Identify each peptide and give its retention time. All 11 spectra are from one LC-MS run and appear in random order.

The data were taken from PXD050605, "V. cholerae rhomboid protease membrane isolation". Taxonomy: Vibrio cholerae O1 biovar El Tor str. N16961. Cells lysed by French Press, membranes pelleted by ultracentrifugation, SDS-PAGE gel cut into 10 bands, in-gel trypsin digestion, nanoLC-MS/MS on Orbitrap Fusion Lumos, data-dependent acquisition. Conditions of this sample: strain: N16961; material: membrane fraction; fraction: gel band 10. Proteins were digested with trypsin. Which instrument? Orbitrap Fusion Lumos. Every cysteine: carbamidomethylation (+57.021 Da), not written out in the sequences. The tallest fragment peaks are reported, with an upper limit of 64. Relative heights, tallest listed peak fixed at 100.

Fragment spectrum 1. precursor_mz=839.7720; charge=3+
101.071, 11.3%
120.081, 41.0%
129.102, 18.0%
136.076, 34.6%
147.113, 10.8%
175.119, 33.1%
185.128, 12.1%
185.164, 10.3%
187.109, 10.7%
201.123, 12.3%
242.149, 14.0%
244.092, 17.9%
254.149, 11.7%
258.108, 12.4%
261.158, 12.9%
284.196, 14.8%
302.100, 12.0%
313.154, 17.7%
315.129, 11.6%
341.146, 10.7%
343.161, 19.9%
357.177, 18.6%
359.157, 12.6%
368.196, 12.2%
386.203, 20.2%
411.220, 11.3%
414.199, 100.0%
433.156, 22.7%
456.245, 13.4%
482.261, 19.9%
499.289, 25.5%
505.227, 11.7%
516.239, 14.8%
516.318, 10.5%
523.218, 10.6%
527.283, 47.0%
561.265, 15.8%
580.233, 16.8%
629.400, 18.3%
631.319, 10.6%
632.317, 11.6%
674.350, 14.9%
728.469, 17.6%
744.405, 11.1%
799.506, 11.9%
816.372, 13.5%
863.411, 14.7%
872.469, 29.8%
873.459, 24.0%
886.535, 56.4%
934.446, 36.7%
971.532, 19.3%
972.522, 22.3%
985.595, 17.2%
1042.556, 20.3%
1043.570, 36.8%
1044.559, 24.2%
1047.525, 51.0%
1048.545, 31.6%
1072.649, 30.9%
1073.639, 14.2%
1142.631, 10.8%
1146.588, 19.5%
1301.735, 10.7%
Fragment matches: immonium Q 101.071 | y1 175.119 | internal-VLA 284.196 | b3-18 341.146 | b3 359.157 | y4-17 499.289 | y4 516.318 | y5 629.400 | y6 728.469 | y7 799.506 | b7 816.372 | y8 886.535 | y9 985.595 | y10 1072.649 | y12 1301.735
First choice: TEQETQVLASETQSVSAVLEVIR (confident, 99%)
Elution time: 24.4 minutes

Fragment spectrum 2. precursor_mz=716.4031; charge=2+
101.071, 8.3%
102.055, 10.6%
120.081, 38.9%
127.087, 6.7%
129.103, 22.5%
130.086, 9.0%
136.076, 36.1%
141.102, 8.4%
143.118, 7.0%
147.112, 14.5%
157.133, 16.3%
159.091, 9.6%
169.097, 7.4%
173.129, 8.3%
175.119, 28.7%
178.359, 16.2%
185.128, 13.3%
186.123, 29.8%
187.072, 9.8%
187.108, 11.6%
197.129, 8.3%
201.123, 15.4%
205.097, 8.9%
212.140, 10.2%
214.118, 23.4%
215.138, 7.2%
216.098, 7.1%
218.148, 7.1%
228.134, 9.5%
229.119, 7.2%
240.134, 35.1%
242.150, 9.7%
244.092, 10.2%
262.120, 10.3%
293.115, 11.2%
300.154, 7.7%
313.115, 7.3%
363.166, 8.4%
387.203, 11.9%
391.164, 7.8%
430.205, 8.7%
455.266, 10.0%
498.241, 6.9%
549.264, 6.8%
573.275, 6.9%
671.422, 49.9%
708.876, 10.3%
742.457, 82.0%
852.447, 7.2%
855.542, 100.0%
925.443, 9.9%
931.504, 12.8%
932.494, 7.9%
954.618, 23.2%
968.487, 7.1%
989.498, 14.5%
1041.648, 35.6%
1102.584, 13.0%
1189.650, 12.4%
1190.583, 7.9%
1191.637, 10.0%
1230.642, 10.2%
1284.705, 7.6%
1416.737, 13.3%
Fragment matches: immonium E 102.055 | immonium F 120.081 | y1 175.119 | b2 205.097 | internal-LAG 242.150 | internal-GGE 244.092 | b3 262.120 | a4 363.166 | b4 391.164 | y6 671.422 | y7 742.457 | y8 855.542 | y9 954.618 | y10 1041.648
First choice: FGGESVLAGNIIVR (confident, 99%)
Elution time: 24.5 minutes

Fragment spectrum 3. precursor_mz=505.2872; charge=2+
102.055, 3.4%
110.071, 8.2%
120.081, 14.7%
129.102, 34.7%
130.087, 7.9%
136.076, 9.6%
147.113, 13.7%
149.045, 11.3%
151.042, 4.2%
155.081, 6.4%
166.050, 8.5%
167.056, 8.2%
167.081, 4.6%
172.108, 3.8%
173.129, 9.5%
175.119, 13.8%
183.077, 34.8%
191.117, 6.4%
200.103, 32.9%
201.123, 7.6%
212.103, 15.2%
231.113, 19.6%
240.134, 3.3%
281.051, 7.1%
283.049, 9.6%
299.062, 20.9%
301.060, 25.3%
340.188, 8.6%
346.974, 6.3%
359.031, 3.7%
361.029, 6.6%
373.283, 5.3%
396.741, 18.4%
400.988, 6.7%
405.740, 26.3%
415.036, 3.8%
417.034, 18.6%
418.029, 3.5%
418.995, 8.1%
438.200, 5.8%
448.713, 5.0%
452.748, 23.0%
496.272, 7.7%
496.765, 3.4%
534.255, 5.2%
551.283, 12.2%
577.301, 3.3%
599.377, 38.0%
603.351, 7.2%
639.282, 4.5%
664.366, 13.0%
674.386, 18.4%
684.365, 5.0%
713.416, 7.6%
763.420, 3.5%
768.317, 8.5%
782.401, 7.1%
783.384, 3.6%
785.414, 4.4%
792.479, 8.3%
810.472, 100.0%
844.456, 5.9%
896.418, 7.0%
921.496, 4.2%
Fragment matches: immonium E 102.055 | y1-18 129.102 | y1-17 130.087 | y1 147.113 | a2 172.108 | b2-17 183.077 | b2 200.103 | internal-PEL 340.188 | y3 373.283 | y7(2+) 405.740 | internal-PNPE 438.200 | internal-PNPEL 551.283 | y5 599.377 | internal-PNPELI 664.366 | y6 713.416 | y7 810.472
First choice: AQPNPELIK (confident, 99%)
Elution time: 15.0 minutes

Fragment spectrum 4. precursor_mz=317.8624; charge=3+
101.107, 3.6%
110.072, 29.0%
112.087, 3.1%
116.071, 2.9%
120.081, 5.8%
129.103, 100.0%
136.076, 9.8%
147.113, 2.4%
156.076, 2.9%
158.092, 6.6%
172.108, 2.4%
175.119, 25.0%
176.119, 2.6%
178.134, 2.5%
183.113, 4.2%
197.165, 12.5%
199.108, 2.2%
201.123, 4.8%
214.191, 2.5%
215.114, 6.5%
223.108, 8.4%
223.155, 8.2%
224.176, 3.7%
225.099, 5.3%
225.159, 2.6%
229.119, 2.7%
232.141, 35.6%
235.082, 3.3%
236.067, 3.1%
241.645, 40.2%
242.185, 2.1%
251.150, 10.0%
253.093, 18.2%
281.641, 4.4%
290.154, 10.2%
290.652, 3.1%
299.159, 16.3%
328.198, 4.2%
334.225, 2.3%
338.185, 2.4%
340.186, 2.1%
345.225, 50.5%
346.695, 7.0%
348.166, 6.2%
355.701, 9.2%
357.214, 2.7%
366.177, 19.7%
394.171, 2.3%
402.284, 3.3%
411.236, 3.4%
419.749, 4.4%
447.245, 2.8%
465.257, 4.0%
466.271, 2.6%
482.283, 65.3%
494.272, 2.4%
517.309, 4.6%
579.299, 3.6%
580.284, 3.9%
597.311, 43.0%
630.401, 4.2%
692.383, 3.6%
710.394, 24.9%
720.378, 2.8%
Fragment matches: immonium K 101.107 | immonium H 110.072 | immonium R-17 112.087 | y1-17 158.092 | y1 175.119 | internal-LD-28 201.123 | a2 214.191 | y2-17 215.114 | internal-HL-28 223.155 | b2-18 224.176 | internal-DH-28 225.099 | b2-17 225.159 | internal-LD 229.119 | y2 232.141 | y4(2+) 241.645 | b2 242.185 | internal-HL 251.150 | internal-DH 253.093 | y5-18(2+) 290.154 | y5(2+) 299.159 | y3-17 328.198 | y3 345.225 | y6-18(2+) 346.695 | y6(2+) 355.701 | internal-KLD 357.214 | internal-LDH 366.177 | y7-17(2+) 411.236 | y7(2+) 419.749 | y4-17 465.257 | y4 482.283 | internal-KLDH 494.272 | y5-18 579.299 | y5-17 580.284 | y5 597.311 | y6-18 692.383 | y6 710.394
First choice: LKLDHLGR (confident, 99%)
Elution time: 14.3 minutes

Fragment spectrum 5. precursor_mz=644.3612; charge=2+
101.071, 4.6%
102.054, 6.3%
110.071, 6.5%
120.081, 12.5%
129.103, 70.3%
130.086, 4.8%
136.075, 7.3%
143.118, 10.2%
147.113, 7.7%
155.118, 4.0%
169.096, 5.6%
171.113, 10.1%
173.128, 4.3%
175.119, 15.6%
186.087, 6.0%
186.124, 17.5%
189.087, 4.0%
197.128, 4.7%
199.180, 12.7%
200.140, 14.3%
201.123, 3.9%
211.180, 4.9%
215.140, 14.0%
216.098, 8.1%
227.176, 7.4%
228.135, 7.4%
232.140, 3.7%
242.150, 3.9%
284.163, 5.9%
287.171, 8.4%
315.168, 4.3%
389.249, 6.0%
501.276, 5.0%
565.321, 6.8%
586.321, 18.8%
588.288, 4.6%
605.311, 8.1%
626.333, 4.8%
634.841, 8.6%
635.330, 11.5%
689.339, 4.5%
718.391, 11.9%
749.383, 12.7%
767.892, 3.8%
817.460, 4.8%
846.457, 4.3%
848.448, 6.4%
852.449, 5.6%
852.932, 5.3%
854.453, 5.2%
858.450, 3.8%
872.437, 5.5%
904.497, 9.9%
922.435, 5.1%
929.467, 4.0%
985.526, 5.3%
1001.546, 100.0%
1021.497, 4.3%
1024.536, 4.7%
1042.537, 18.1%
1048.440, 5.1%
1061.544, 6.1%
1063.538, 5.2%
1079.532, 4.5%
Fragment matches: immonium E 102.054 | y1 175.119 | internal-PSV 284.163 | b3 287.171 | y9(2+) 501.276 | y10(2+) 565.321 | y5 605.311 | y6 718.391 | y7 817.460 | y8 904.497 | y9 1001.546
First choice: TGKPSVIAMVER (confident, 99%)
Likely co-fragmented peptide: LLSQVYPPTSGK, charge 2, m/z 645.36; its peaks: y1 147.113 | b2 227.176 | y6 586.321 | y7 749.383 | y8 848.448 | y10 1063.538
Elution time: 18.3 minutes

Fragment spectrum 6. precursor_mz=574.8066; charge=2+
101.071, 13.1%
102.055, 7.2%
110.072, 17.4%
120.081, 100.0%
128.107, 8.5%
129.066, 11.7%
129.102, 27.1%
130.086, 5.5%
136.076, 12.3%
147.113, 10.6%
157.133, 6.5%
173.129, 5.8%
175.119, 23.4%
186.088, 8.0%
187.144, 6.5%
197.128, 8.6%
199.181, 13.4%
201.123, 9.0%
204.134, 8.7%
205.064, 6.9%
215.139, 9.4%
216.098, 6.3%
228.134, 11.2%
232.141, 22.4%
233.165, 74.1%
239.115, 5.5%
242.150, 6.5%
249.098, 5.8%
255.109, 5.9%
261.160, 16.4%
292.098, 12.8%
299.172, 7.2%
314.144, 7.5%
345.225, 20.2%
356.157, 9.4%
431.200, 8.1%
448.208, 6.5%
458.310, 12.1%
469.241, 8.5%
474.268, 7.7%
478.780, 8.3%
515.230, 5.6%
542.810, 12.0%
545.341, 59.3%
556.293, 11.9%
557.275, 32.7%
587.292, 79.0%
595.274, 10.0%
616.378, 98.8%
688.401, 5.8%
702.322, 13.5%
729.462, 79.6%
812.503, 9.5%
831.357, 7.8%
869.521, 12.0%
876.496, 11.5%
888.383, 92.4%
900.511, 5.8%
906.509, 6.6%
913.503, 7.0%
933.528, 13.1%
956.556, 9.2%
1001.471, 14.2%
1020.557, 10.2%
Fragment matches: a2 101.071 | b2 129.066 | y1 175.119 | b3 216.098 | y2 232.141 | b4-18 255.109 | internal-SGM[Oxidation] 292.098 | y3 345.225 | b5-64 356.157 | y4 458.310 | b6-64 469.241 | b6-18 515.230 | prec-64(2+) 542.810 | y5 545.341 | y6 616.378 | y7 729.462 | y8-64 812.503 | y9-64 869.521 | y8 876.496 | y9 933.528 | y10-64 956.556 | y10 1020.557
First choice: GASGM[Oxidation]LASLLGR (confident, 99%)
Elution time: 21.4 minutes

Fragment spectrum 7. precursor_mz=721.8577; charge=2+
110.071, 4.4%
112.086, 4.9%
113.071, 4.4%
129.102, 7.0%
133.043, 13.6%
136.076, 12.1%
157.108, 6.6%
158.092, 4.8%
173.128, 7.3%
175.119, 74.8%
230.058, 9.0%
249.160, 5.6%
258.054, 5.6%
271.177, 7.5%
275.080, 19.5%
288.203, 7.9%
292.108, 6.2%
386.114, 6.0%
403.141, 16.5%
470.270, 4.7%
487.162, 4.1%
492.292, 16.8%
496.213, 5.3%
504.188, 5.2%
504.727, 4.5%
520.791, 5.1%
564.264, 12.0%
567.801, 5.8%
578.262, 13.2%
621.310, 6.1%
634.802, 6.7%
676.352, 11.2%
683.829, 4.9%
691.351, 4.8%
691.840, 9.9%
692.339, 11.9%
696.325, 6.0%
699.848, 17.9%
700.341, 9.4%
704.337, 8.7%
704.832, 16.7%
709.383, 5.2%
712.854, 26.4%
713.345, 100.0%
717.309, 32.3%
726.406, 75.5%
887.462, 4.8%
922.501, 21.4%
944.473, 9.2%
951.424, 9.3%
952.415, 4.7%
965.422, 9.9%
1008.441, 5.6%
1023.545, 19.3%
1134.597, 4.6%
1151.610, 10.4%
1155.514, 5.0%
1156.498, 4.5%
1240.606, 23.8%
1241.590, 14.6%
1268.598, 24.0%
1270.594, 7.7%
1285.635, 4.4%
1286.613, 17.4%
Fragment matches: immonium H 110.071 | immonium R-17 112.086 | a1 133.043 | y1-18 157.108 | y1-17 158.092 | y1 175.119 | b2-17 258.054 | y2-17 271.177 | b2 275.080 | y2 288.203 | b3-17 386.114 | b3 403.141 | y8(2+) 470.270 | b4-17 487.162 | y4 492.292 | b9-17(2+) 496.213 | b4 504.188 | b9(2+) 504.727 | y9(2+) 520.791 | b10(2+) 578.262 | b11(2+) 634.802 | y6-17 709.383 | prec-18(2+) 712.854 | prec-17(2+) 713.345 | b6 717.309 | y6 726.406 | y8-17 922.501 | b8 951.424 | b9 1008.441 | y9-17 1023.545 | y10-17 1151.610 | b10 1155.514 | a11 1240.606 | b11 1268.598
First choice: CNQTGRPHGFLR (confident, 99%)
Elution time: 14.4 minutes

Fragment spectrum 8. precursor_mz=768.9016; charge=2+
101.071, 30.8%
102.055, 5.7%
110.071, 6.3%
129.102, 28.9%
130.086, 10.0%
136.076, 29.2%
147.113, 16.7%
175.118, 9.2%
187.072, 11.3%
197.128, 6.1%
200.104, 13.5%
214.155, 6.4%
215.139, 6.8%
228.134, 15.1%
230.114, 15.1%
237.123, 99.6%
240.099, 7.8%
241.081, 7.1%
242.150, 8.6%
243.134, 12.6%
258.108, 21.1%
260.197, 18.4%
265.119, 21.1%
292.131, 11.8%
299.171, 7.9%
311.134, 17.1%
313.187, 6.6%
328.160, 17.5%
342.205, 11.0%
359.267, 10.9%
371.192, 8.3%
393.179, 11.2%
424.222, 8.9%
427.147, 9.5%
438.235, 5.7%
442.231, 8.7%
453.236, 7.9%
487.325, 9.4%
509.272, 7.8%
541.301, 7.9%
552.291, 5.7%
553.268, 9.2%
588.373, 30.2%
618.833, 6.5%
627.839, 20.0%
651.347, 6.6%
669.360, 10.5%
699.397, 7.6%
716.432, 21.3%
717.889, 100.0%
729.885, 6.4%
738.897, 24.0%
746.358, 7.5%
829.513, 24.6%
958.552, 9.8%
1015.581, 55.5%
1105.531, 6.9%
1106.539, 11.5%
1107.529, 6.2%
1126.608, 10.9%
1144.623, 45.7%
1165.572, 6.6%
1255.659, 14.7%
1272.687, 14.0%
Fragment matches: immonium Q 101.071 | immonium E 102.055 | y1-18 129.102 | y1-17 130.086 | immonium Y 136.076 | y1 147.113 | internal-EG 187.072 | internal-LQ-28 214.155 | internal-EL-28 215.139 | internal-QV 228.134 | internal-QT 230.114 | a2 237.123 | internal-QE-18 240.099 | internal-LQ 242.150 | internal-EL 243.134 | internal-QE 258.108 | y2 260.197 | b2 265.119 | internal-YQ 292.131 | y3 359.267 | internal-ELQ 371.192 | b3 393.179 | y4 487.325 | y5 588.373 | y11-18(2+) 627.839 | y6 716.432 | y7 829.513 | y8 958.552 | y9 1015.581 | y10-18 1126.608 | y10 1144.623 | y11-17 1255.659 | y11 1272.687
First choice: TYQEGELQTQVLK (confident, 99%)
Elution time: 18.6 minutes

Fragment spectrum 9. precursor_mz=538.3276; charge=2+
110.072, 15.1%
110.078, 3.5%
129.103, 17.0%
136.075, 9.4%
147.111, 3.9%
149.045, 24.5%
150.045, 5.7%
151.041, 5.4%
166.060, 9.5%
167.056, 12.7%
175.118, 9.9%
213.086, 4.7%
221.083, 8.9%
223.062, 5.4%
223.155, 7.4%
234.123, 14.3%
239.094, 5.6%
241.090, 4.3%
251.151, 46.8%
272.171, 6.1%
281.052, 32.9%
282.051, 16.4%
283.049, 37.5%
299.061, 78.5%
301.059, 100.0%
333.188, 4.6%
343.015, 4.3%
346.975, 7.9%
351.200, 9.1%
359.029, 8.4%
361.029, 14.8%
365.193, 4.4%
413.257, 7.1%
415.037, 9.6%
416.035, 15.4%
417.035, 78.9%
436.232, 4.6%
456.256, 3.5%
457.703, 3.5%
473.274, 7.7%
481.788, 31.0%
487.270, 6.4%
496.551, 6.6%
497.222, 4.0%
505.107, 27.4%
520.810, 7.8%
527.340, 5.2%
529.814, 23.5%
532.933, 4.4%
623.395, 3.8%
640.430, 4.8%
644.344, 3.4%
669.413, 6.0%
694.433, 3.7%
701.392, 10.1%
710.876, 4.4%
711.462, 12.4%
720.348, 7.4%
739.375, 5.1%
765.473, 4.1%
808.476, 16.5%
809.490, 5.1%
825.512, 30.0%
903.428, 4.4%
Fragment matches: immonium H 110.072 | y1 175.118 | a2 223.155 | b2 251.151 | y2 272.171 | b3 365.193 | y7(2+) 413.257 | b4 436.232 | y8-17(2+) 473.274 | y8(2+) 481.788 | y4 527.340 | prec-17(2+) 529.814 | y5-17 623.395 | y5 640.430 | y6-17 694.433 | y6 711.462 | y7-17 808.476 | y7 825.512
First choice: LHNAIVRPR (confident, 99%)
Elution time: 12.6 minutes

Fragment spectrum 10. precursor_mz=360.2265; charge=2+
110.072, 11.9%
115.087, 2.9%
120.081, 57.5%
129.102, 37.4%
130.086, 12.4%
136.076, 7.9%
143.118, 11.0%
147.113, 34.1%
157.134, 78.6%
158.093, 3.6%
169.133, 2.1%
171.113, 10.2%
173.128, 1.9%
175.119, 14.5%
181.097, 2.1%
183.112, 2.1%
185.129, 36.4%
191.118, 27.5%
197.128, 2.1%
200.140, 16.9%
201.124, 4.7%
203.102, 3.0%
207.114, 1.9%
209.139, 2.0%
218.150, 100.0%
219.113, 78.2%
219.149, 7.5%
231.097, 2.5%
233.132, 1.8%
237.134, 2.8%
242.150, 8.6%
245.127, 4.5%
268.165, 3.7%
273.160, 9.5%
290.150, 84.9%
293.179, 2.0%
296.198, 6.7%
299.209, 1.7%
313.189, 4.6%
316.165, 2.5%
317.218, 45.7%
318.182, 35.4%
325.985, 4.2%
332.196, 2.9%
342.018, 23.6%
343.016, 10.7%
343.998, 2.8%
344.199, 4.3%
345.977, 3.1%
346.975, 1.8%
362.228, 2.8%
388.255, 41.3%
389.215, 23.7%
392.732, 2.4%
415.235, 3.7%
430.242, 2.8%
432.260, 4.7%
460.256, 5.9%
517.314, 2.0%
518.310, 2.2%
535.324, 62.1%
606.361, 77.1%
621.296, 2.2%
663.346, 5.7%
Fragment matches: immonium F 120.081 | y1-18 129.102 | y1-17 130.086 | internal-AV-28 143.118 | y1 147.113 | a2 157.134 | internal-AV 171.113 | b2 185.129 | internal-AF-28 191.118 | y2-18 200.140 | y2-17 201.124 | y2 218.150 | internal-AF 219.113 | internal-AVA 242.150 | y5(2+) 268.165 | internal-AFA 290.150 | y3-18 299.209 | y3 317.218 | internal-FAV 318.182 | b3 332.196 | y4 388.255 | y5 535.324 | y6 606.361
First choice: IAFAVAK (confident, 99%)
Elution time: 16.3 minutes

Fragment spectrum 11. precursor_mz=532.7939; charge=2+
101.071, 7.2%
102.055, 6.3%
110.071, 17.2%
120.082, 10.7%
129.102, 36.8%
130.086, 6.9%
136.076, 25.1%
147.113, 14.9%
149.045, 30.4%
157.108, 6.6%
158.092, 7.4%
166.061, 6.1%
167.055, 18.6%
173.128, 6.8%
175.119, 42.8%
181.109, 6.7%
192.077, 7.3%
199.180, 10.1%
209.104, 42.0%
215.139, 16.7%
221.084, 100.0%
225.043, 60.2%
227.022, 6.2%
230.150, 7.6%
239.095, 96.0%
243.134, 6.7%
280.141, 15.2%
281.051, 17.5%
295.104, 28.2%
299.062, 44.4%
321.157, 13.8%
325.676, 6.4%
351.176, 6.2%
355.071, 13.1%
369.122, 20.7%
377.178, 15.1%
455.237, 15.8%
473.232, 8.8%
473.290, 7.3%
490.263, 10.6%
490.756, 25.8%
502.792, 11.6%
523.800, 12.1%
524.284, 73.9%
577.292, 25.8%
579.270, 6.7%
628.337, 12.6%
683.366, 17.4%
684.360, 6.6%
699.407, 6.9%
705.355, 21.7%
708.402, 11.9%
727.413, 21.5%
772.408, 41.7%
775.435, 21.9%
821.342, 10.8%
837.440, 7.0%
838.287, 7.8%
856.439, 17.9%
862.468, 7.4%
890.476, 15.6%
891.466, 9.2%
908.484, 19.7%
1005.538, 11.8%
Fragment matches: immonium E 102.055 | immonium Y 136.076 | y1-18 157.108 | y1-17 158.092 | y1 175.119 | y2-17 321.157 | prec-18(2+) 523.800 | prec-17(2+) 524.284 | b6 628.337 | y6 708.402 | b7 727.413 | y7 837.440 | b8 890.476 | y8-17 891.466 | y8 908.484
First choice: RAELSAVYR (confident, 99%)
Elution time: 14.5 minutes